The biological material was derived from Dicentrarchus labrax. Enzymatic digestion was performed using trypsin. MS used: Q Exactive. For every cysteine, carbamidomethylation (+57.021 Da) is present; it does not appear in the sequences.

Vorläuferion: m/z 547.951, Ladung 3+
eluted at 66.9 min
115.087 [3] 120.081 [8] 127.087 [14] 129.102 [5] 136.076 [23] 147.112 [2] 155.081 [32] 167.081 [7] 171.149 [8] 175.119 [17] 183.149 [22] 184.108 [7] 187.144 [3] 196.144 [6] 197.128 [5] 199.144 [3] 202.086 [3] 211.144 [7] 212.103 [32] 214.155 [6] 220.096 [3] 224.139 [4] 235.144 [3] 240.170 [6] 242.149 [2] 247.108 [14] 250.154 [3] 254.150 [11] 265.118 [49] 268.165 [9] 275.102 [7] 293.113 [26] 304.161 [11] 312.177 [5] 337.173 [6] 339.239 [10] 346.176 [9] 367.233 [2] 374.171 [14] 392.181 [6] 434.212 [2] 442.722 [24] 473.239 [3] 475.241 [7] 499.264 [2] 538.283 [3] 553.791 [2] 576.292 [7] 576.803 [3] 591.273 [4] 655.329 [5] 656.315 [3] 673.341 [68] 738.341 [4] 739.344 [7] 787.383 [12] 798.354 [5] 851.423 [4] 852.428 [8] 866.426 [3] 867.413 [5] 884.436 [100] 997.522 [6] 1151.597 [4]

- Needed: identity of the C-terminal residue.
  Residue: arginine (R).

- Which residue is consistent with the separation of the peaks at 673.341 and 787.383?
  They sit 114.042 apart, and that matches asparagine (N) (residue mass 114.043).

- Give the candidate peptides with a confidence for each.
    EYVVGPLPNPTYHR (99%)

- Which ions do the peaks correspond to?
  175.119 y1, 312.177 y2, 475.241 y3, 576.292 y4, 673.341 y5, 337.173 y5 2+, 787.383 y6, 884.436 y7, 442.722 y7 2+, 997.522 y8, 499.264 y8 2+, 1151.597 y10, 293.113 b2, 392.181 b3, 655.329 y5-H2O, 656.315 y5-NH3, 866.426 y7-H2O, 867.413 y7-NH3, 434.212 y7-NH3 2+, 275.102 b2-H2O, 374.171 b3-H2O, 473.239 b4-H2O, 265.118 a2, 127.087 internal-GP-CO, 155.081 internal-GP, 171.149 internal-VV-CO, 183.149 internal-PL-CO, 184.108 internal-PN-CO, 199.144 internal-VV, 211.144 internal-PL, 212.103 internal-PN, 254.150 internal-VGP, 268.165 internal-GPL, 367.233 internal-VGPL, 136.076 imm Y

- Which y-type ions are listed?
  y1, y2, y3, y4, y5, y6, y7, y8 and y10.

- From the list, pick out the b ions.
  b2 and b3.

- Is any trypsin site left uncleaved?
  Missed sites: 0.

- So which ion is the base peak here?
  What appears at m/z 884.436 is y7, namely the last 7 residues (PNPTYHR), charge 1+.